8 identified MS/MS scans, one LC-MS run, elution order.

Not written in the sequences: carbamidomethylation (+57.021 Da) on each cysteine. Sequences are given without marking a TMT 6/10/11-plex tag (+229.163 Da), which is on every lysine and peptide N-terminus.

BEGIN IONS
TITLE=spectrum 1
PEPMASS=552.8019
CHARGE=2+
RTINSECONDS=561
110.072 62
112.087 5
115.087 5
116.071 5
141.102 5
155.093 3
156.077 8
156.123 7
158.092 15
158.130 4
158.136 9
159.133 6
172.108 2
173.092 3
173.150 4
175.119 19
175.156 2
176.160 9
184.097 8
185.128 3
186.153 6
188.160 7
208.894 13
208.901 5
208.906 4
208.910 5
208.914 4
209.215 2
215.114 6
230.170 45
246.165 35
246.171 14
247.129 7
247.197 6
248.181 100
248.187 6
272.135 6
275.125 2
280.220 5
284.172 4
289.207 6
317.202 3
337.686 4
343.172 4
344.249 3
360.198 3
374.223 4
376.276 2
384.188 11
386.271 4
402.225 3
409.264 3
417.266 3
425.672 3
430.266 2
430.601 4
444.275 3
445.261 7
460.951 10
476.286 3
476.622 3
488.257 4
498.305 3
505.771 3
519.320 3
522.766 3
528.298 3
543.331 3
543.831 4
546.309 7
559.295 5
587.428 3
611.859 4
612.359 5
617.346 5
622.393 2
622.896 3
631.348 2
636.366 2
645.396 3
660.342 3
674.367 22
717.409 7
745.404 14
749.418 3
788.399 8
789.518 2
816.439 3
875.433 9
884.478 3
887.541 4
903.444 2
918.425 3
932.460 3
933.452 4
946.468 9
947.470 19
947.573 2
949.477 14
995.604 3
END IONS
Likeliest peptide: SGATAGAAGGR (confidence 99%)
Mods: only the fixed ones
Chemical formula: C41[13C]4H78N15[15N]O16
Fragment annotation: {"cleaved tag": 230.17, "b6": 674.37, "y1": 175.12, "y1-NH3": 158.09, "b7": 745.40, "y10": 788.40, "b4": 546.31, "a7": 717.41, "b3": 445.26, "a1": 289.21, "y3-NH3": 272.14, "y2-NH3": 215.11, "imm(R-NH3)": 112.09, "y7": 559.30, "b5": 617.35, "b2": 374.22, "y6": 488.26, "y4-NH3": 343.17, "b1": 317.20, "y4": 360.20, "a3": 417.27, "y8": 660.34, "b4-H2O": 528.30, "b8": 816.44}

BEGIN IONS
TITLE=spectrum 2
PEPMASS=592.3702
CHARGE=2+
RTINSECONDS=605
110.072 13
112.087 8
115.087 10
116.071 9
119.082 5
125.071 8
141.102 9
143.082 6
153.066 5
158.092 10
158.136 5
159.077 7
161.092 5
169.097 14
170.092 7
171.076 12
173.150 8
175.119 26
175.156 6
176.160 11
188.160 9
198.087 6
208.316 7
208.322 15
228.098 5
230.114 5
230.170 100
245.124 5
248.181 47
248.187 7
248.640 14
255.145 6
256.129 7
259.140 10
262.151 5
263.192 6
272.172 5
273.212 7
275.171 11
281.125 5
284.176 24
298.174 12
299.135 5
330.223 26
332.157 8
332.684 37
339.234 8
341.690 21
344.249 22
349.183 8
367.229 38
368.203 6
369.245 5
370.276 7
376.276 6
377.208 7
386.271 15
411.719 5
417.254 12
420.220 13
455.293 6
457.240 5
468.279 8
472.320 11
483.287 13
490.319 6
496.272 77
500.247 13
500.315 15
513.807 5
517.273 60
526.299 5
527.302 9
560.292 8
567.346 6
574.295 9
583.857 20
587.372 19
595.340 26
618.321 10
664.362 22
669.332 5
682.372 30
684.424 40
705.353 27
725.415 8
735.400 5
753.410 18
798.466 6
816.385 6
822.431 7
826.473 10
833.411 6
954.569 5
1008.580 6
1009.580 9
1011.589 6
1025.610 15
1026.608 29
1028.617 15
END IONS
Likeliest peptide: RNPPGGK (confidence 90%)
Mods: only the fixed ones
Chemical formula: C46[13C]8H92N14[15N]2O13
Fragment annotation: {"cleaved tag": 230.17, "y5": 684.42, "p-NH3++": 583.86, "y4": 587.37, "b1": 386.27, "b2": 500.32, "b2-NH3": 483.29, "a2": 472.32, "imm(R-NH3)": 112.09, "y6": 798.47, "y1": 376.28, "y3": 490.32}
Likely interfering peptide: HEVSASTQSTPASSR [z=3] - y1 175.12, y2 262.15, y3 349.18, y4 420.22, b2 496.27, y5 517.27, b3 595.34, y6 618.32, b4 682.37, y7 705.35, b5 753.41, y8 833.41

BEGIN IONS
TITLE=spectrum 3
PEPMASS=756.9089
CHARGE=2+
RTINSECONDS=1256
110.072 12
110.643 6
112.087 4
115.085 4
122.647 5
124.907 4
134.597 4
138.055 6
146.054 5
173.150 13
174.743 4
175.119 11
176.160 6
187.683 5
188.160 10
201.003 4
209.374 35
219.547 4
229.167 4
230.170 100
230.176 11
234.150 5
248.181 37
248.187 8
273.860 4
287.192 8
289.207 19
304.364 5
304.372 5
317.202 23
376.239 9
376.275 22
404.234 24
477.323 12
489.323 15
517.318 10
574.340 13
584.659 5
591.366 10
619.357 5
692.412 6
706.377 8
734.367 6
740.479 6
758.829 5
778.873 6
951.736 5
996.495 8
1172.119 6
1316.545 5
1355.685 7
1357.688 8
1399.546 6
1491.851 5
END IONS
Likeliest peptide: SSIGCSTNTK (confidence 99%)
Mods: only the fixed ones
Chemical formula: C56[13C]8H111N15[15N]2O22S
Fragment annotation: {"cleaved tag": 230.17, "b2": 404.23, "b1": 317.20, "y1": 376.28, "a1": 289.21, "a3": 489.32, "b4": 574.34, "y2": 477.32, "b3": 517.32, "y3": 591.37, "a2": 376.24, "a5": 706.38, "y7": 996.50, "b5": 734.37, "y4": 692.41}

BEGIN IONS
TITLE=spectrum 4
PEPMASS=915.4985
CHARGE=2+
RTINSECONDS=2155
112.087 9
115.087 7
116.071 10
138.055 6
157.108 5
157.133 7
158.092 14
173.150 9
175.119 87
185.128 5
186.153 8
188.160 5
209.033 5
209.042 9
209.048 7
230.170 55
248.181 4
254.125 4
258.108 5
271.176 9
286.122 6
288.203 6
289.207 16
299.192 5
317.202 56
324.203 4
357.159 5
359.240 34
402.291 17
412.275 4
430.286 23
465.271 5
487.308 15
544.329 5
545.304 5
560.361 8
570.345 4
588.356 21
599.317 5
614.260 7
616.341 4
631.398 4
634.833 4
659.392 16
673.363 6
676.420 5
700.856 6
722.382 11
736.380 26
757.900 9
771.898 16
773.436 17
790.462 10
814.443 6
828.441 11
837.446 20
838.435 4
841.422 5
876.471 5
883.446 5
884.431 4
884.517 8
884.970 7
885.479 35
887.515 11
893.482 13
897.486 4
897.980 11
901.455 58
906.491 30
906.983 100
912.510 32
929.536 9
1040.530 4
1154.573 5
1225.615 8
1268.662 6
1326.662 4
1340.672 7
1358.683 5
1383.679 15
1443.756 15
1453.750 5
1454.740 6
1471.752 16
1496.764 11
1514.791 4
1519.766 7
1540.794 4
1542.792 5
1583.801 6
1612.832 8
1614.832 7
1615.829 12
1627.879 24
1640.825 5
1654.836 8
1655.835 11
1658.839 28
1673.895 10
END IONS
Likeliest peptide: SIGTANRPMGAGEALR (confidence 99%)
Mods: only the fixed ones
Chemical formula: C73[13C]4H133N24[15N]O24S
Fragment annotation: {"p-NH3++": 906.98, "y1": 175.12, "y9": 901.46, "b1": 317.20, "cleaved tag": 230.17, "y3": 359.24, "b7-NH3": 912.51, "p-H2O++": 906.49, "b13++": 736.38, "b2": 430.29, "b4": 588.36, "a2": 402.29, "b6": 773.44, "a1": 289.21, "b13": 1471.75, "b14++": 771.90, "b5": 659.39, "b3": 487.31, "a13": 1443.76, "y14-NH3": 1383.68, "y1-NH3": 158.09, "y15-NH3": 1496.76, "b15++": 828.44, "imm(R-NH3)": 112.09, "y2-NH3": 271.18, "b7": 929.54, "a4": 560.36, "y12-NH3": 1225.62, "int(AL-CO)": 157.13, "y2": 288.20, "y7": 673.36, "y14++": 700.86, "b11-NH3": 1268.66, "int(PMG)": 286.12, "b14": 1542.79, "y11-NH3": 1154.57, "b13-H2O": 1453.75, "y9-H2O": 883.45, "int(AGE)": 258.11, "int(AL)": 185.13, "int(PMGA)": 357.16, "y5": 545.30, "y6-NH3": 599.32, "y1-H2O": 157.11, "y9-NH3": 884.43, "b2-H2O": 412.28, "y6": 616.34, "a14": 1514.79, "b11-NH3++": 634.83, "a5": 631.40, "y10-NH3": 1040.53, "y13-NH3": 1326.66, "b4-H2O": 570.35}

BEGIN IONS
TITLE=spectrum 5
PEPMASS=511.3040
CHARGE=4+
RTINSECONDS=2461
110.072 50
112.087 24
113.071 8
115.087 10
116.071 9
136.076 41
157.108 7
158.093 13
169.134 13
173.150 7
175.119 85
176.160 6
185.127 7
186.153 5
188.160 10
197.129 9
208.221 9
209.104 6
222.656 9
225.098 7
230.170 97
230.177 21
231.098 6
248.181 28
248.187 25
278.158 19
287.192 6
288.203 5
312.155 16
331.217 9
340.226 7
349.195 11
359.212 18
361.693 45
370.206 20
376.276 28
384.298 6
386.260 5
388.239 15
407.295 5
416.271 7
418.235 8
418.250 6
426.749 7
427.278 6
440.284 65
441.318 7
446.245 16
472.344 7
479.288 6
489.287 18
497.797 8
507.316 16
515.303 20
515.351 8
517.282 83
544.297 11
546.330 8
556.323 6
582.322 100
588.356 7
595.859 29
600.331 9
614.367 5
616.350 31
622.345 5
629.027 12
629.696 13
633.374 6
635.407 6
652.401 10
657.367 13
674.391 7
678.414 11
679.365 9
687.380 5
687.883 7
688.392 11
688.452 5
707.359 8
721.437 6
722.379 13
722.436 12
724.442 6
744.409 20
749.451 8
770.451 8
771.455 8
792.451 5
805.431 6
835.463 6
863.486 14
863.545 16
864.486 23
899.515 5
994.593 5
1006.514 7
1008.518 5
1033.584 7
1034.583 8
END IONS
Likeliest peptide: ESHRLPVDIAYKR (confidence 99%)
Mods: only the fixed ones
Chemical formula: C86[13C]8H154N24[15N]2O24
Fragment annotation: {"b8++": 582.32, "cleaved tag": 230.17, "y1": 175.12, "y5++": 440.28, "imm(H)": 110.07, "b4-NH3++": 361.69, "imm(Y)": 136.08, "y8++": 595.86, "imm(R-NH3)": 112.09, "b4++": 370.21, "y6-NH3++": 489.29, "b1": 359.21, "int(PVD)": 312.16, "b2": 446.25, "b4-NH3": 722.38, "y1-NH3": 158.09, "y3-NH3": 678.41, "y9++": 652.40, "a1": 331.22, "b5-NH3++": 418.24, "y6++": 497.80, "y4-NH3": 749.45, "y2-NH3": 515.35, "b5++": 426.75, "y1-H2O": 157.11, "b5-NH3": 835.46, "a2": 418.25, "y6": 994.59}
Likely interfering peptide: GTEVQLTELRR [z=3] - b2 388.24, b3 517.28, b4 616.35, y5 674.39, b5 744.41

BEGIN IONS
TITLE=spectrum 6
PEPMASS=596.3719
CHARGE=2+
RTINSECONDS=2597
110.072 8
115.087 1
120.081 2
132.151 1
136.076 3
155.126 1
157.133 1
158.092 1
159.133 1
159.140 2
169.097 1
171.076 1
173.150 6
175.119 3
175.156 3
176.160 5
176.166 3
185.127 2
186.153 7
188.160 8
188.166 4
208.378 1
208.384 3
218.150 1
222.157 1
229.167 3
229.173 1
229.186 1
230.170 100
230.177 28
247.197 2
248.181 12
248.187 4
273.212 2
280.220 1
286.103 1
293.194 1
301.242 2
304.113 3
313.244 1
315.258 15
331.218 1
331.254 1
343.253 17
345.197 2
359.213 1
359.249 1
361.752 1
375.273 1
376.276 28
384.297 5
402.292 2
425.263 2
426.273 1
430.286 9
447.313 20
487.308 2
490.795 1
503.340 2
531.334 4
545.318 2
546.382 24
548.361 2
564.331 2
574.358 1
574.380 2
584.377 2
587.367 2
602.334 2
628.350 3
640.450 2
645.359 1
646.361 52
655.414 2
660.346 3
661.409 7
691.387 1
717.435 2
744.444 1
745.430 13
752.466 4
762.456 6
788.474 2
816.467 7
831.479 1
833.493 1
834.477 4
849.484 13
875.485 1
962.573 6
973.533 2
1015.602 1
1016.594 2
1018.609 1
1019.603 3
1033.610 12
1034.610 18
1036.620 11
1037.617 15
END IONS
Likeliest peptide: LSTDVAK (confidence 99%)
Mods: only the fixed ones
Chemical formula: C47[13C]8H96N10[15N]2O16
Fragment annotation: {"cleaved tag": 230.17, "b4": 646.36, "y1": 376.28, "y3": 546.38, "y2": 447.31, "b1": 343.25, "a1": 315.26, "y6": 849.48, "b5": 745.43, "b2": 430.29, "b6": 816.47, "y4": 661.41, "y5": 762.46, "b3": 531.33, "int(STD)": 304.11, "b4-H2O": 628.35, "a2": 402.29, "a3": 503.34, "a5": 717.44, "a6": 788.47, "p-H2O++": 587.37, "y6-H2O": 831.48, "int(STD-H2O)": 286.10, "y5-H2O": 744.44, "y1-NH3": 359.25}

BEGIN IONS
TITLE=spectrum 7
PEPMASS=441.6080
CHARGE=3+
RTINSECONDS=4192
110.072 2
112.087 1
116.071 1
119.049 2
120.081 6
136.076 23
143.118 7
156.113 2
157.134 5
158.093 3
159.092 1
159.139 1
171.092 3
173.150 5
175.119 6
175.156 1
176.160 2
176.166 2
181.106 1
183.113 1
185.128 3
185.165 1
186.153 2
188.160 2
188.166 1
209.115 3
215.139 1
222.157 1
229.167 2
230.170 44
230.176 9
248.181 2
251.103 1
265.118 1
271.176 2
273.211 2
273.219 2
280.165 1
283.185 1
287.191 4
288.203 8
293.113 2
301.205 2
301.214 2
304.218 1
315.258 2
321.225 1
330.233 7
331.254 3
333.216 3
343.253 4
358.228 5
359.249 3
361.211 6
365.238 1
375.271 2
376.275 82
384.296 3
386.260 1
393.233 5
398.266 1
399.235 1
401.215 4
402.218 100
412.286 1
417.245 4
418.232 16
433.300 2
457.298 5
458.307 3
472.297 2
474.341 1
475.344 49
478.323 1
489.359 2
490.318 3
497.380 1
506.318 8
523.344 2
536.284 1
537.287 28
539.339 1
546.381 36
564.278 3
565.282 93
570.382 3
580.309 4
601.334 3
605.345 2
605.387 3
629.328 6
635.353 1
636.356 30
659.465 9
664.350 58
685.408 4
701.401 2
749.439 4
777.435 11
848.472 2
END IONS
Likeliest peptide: GDYVLAVK (confidence 99%)
Mods: only the fixed ones
Chemical formula: C56[13C]8H105N11[15N]2O16
Fragment annotation: {"b2": 402.22, "b3": 565.28, "y1": 376.28, "b4": 664.35, "y2": 475.34, "cleaved tag": 230.17, "y3": 546.38, "a4": 636.36, "a3": 537.29, "imm(Y)": 136.08, "b5": 777.44, "y4": 659.47, "y4++": 330.23, "int(LA-CO)": 157.13, "b1": 287.19, "a5": 749.44, "int(LA)": 185.13, "y1-NH3": 359.25, "b6": 848.47}

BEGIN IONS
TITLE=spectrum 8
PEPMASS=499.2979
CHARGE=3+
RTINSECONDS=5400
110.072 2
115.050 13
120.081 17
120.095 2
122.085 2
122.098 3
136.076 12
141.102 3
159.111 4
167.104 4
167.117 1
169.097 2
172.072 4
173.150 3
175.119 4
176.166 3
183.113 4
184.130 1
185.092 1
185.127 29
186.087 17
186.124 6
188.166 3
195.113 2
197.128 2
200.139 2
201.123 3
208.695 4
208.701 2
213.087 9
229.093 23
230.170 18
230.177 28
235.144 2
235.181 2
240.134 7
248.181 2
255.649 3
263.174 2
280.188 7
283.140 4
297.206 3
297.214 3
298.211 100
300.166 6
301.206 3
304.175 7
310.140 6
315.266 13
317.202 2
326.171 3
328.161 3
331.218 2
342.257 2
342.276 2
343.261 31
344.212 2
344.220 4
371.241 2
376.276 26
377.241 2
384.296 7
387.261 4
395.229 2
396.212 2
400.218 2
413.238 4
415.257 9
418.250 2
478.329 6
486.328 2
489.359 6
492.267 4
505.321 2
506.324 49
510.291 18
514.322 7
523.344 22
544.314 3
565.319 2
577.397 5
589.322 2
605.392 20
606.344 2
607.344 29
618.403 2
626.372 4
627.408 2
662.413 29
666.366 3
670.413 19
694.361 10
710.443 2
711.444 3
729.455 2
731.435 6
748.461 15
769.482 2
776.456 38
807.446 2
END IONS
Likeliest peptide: TSFEIAELK (confidence 90%)
Mods: only the fixed ones
Chemical formula: C63[13C]8H116N12[15N]2O20
Fragment annotation: {"y1": 376.28, "cleaved tag": 230.17, "imm(F)": 120.08, "b4": 694.36, "y2": 489.36, "a4": 666.37, "b3": 565.32, "y3": 618.40, "b2": 418.25, "b5": 807.45, "b1": 331.22}

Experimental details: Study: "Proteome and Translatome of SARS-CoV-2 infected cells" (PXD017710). Species of origin: Homo sapiens. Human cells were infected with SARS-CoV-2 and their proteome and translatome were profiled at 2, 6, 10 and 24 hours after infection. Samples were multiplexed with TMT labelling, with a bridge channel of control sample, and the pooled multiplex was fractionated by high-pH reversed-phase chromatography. Sample conditions: run type: fraction series; material: cells; fraction: 5. Digestion protease: trypsin. Acquisition: HCD on Q Exactive HF.